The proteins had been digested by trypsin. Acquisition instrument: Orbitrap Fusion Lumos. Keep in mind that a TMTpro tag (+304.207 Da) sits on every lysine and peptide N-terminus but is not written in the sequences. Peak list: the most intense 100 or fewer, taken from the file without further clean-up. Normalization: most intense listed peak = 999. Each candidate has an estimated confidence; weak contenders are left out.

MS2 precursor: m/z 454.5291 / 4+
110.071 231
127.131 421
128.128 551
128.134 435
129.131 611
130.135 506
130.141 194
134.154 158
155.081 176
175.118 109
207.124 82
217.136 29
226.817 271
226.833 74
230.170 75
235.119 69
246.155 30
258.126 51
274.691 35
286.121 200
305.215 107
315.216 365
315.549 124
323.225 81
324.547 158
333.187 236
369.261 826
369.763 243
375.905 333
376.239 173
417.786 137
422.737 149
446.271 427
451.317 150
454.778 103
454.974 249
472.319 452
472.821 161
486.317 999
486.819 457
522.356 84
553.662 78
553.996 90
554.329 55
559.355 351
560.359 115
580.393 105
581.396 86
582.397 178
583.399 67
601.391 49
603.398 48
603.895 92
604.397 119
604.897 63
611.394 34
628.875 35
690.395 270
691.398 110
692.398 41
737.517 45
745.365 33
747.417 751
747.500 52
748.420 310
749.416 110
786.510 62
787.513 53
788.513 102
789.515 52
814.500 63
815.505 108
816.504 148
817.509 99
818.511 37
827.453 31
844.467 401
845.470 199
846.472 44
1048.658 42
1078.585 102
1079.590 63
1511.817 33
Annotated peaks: y1 175.118, y2 246.155, y3 333.187, y4 446.271, y5 559.355, y6 690.395, y7 747.417, y8 844.467, y8(2+) 422.737, y10 1078.585, b1 737.517, b1(2+) 369.261, b2(2+) 417.786, b3(2+) 486.317, b3(3+) 324.547, b5(3+) 375.905, b6(2+) 628.875, internal PG 155.081, internal PH-28 207.124, internal PH 235.119, internal PGM 286.121, imm H 110.071, whole tag 305.215, reporter 127.131, reporter 128.128, reporter 128.134, reporter 129.131, reporter 130.135, reporter 130.141, reporter 134.154, b1(2+) iso1 369.763, b5(3+) iso1 376.239, b3(2+) iso1 486.819, y5 iso1 560.359, y6 iso1 691.398, y6 iso2 692.398, y7 iso1 748.420, y8 iso1 845.470, y8 iso2 846.472, y10 iso1 1079.590
Peptide: KPHPGMLLSAR
Certainty: good, 85%
Next best: KPHPGMLISAR, speculative, 15%
Molecular formula: C69[13C]14H141N19[15N]4O19S | Calculated monoisotopic mass: 1814.0846 Da | Matched intensity: 71% | Backbone bonds with an ion: 10 of 10 | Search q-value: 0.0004 | Order taken from the database: none